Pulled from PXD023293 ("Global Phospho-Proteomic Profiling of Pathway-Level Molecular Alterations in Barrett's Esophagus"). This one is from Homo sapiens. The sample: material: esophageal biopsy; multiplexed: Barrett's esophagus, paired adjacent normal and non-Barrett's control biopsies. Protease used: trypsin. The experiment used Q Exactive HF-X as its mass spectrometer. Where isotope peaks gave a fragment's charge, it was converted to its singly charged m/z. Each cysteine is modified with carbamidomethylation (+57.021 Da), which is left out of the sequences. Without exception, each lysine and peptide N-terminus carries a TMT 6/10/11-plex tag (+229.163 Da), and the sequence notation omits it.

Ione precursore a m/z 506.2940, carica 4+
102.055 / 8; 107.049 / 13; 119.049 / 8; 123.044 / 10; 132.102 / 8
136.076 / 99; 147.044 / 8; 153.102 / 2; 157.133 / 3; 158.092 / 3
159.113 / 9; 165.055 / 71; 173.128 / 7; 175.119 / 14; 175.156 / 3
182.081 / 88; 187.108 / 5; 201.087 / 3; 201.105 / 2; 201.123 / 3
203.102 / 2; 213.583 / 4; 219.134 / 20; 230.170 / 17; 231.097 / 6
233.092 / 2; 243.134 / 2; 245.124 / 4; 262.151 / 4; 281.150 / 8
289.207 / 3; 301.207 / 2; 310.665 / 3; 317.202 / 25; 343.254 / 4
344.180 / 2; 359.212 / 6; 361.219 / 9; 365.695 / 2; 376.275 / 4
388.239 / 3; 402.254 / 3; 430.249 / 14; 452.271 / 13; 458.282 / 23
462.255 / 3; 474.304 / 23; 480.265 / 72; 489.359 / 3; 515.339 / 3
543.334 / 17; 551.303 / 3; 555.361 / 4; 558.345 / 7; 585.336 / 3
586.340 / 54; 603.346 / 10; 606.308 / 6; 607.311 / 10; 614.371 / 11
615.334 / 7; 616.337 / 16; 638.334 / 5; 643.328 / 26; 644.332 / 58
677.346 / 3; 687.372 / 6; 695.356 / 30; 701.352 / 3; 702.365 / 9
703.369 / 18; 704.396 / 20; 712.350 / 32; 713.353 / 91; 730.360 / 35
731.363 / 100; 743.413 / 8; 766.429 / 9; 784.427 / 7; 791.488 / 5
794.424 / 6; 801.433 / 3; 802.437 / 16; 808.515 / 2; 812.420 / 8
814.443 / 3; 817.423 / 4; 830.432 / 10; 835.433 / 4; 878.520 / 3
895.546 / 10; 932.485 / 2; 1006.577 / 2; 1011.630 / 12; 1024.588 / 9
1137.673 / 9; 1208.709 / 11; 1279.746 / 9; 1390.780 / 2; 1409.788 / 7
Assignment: EALAEAALESPRPALVR
Probability correct: 0.90
Chemical formula: C86[13C]4H153N24[15N]O27 | Precursor error: -0.2 ppm | Share of listed intensity explained: 12% | Bonds covered: 12 of 16 | Protein's organism: Homo sapiens | Stretches of unproven order: P11-R12, P13-V16
Ions assigned:
175.12  y1
555.36  y5
808.52  y7
895.55  y8
1024.59  y9
1137.67  y10
1208.71  y11
1279.75  y12
359.21  b1
430.25  b2
543.33  b3
614.37  b4
743.41  b5
814.44  b6
158.09  y1-NH3
791.49  y7-NH3
878.52  y8-NH3
1006.58  y9-H2O
1390.78  y13-H2O
402.25  a2
515.34  a3
102.06  Imm-E
230.17  intact tag